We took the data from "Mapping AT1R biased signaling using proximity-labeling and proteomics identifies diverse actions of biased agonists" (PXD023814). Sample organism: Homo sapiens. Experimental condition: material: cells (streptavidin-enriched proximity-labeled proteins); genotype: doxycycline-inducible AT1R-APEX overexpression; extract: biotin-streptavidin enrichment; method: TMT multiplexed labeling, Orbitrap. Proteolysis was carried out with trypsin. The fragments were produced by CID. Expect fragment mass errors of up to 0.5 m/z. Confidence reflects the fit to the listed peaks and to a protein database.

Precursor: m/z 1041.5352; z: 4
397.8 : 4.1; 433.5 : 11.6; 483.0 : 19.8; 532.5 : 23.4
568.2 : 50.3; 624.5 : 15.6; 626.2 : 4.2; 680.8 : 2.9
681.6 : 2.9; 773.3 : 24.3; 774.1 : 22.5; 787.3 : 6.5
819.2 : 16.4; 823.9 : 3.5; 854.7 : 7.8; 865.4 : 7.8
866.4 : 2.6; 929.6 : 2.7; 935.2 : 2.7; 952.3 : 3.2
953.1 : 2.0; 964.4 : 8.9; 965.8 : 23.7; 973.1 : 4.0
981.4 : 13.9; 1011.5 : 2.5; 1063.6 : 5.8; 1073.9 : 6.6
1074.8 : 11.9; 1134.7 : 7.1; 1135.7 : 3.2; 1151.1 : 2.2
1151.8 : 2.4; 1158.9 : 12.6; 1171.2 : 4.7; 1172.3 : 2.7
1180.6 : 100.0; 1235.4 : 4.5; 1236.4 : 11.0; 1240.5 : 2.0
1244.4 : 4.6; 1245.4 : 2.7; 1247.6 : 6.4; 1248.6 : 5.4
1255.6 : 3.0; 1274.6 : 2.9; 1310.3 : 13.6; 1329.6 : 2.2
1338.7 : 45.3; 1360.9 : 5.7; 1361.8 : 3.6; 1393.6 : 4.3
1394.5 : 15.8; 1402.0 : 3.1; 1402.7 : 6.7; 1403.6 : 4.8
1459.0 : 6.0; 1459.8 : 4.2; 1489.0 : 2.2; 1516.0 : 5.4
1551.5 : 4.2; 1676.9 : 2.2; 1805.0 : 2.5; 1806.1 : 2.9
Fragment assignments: 626.2: y(5); 819.2: y(15)++; 952.3: y(18)++; 981.4: y(19)++; 1073.9: y(21)++; 1402.0: y(27)++; 568.2: b(3); 865.4: b(6); 433.5: b(6)++; 964.4: b(7); 483.0: b(7)++; 1063.6: b(8); 532.5: b(8)++; 1134.7: b(9); 1247.6: b(10); 624.5: b(10)++; 773.3: b(13)++; 1676.9: b(14); 1805.0: b(15); 866.4: b(6) iso1; 1135.7: b(9) iso1; 1248.6: b(10) iso1; 1806.1: b(15) iso1
Possible peptides:
1. [TMT6plex]-LPQPEAVVALLQGMQPDGEGPVAPGGWHNGPHAPWAPR | probable
Chemical formula: C186[13C]4H285N52[15N]O51S
From protein: Protein scribble homolog (SCRIB, Q14160)
Protein positions: 619-656
Residues whose order the peaks leave open: L1-Q3, P4-A6, Q12-G13, P16-D17, G18-E19, P21-A23, P24-A33, P34-R38